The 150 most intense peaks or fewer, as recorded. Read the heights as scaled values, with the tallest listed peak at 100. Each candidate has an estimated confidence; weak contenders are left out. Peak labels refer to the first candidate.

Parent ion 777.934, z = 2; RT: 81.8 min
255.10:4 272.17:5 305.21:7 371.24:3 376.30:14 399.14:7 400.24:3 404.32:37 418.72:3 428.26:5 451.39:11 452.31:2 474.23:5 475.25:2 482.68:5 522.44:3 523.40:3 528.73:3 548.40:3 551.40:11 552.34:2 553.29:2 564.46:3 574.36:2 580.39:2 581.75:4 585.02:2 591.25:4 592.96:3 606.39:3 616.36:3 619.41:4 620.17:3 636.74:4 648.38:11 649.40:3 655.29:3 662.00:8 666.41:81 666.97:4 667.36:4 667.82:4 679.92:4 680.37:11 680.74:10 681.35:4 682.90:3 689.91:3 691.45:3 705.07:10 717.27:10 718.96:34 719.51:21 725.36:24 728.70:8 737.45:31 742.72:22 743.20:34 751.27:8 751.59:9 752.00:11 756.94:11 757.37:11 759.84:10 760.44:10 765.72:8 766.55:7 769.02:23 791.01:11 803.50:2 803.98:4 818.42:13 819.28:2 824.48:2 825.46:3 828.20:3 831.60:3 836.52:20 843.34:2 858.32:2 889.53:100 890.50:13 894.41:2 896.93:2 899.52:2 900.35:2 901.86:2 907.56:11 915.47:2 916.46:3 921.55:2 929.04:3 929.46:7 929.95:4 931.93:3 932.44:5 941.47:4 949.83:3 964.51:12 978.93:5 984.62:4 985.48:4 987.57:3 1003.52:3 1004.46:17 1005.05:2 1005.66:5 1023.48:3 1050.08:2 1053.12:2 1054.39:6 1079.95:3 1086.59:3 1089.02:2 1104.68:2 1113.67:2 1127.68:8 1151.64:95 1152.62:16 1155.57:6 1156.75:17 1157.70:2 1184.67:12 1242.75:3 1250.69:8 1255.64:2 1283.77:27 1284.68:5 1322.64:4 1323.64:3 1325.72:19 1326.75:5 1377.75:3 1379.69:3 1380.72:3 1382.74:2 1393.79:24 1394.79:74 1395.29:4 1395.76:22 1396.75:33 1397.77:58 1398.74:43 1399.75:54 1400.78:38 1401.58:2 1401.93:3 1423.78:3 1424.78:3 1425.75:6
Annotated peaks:
y2	272.17
y3	371.24
a1	376.30
b1	404.32
y4	428.26
b2	551.40
b2 M+1	552.34
y5-NH3	574.36
y6 or b3-H2O	648.38
b3	666.41
y7 or b4-H2O	719.51
b4	737.45
p-H2O++	769.02
y8 or b5-H2O	818.42
b5	836.52
y9	889.53
y9 M+1	890.50
b6	907.56
b7	964.51
y10-NH3	987.57
y10	1004.46
b8	1127.68
y11	1151.64
y11 M+1	1152.62
b9	1184.67
b10	1283.77
b10 M+1	1284.68
b11	1380.72
Sequence: (tmtpro)-VFDAVAGYGVPR (very high, 99%)
Intensity explained: 39%
From protein: Uroporphyrinogen decarboxylase (hemE, A0A291QHD5)
Protein positions: 240-251
Measured neutral mass: 1553.853 Da
Residues the ladder does not order: none

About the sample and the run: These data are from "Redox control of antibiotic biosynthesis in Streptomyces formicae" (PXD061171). The biological source of the sample is Streptomyces formicae. Experimental condition: material: whole-cell biomass; medium: SFM agar; time: 5 days growth. The sample was digested using trypsin. The measurements used Orbitrap Eclipse as the mass spectrometer and CID for fragmentation. Fragment tolerance: 0.5 m/z.